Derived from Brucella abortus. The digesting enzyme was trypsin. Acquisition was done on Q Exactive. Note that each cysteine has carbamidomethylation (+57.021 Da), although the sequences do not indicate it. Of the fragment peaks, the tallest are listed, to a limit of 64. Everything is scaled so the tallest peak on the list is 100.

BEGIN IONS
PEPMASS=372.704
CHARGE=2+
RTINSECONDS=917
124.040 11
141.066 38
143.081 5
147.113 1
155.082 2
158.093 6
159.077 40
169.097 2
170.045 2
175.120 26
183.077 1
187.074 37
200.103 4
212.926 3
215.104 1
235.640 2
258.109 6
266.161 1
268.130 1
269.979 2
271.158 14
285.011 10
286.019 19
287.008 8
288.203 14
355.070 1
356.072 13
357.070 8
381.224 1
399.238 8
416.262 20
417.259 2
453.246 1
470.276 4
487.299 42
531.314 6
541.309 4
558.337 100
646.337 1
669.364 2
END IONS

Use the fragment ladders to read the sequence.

The precursor's neutral mass is 743.393 Da, given m/z 372.704 and charge 2+.

y ions, from the C-terminus, starting at water plus a proton (19.018):
y1 175.120: +156.102 = R
y2 288.203: +113.083 = L/I
y3 416.262: +128.059 = Q
y4 487.299: +71.037 = A
y5 558.337: +71.038 = A
Remainder from the last y ion to MH+: 186.06 = a gap (could be W, or A + D, or E + G, in either order)

b fragments, read from the N-terminus, starting with one proton (1.007):
b ion 187.074: +186.067 = a gap (could be W, or A + D, or E + G, in either order)
b ion 258.109: +71.035 = A

That gives [186.067 Da]AAQLR; these steps do not settle the rest. L stands for leucine or isoleucine, which have the same mass.

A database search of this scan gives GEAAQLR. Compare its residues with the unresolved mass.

186.067: GE, 186.064 by calculation
Peptide mass: 743.393 Da (calculated).

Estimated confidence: near certain, 99%
What each peak is:
| m/z | ion |
|---|---|
| 558.337 | y5 |
| 487.299 | y4 |
| 159.077 | a2 |
| 187.074 | b2 |
| 175.120 | y1 |
| 416.262 | y3 |
| 271.158 | y5-NH3 2+ |
| 288.203 | y2 |
| 399.238 | y3-NH3 |
| 158.093 | y1-NH3 |
| 258.109 | b3 |
| 143.081 | internal AA |
| 541.309 | y5-NH3 |
| 200.103 | internal AQ |
| 470.276 | y4-NH3 |
| 669.364 | y6-H2O |
| 235.640 | y4-NH3 2+ |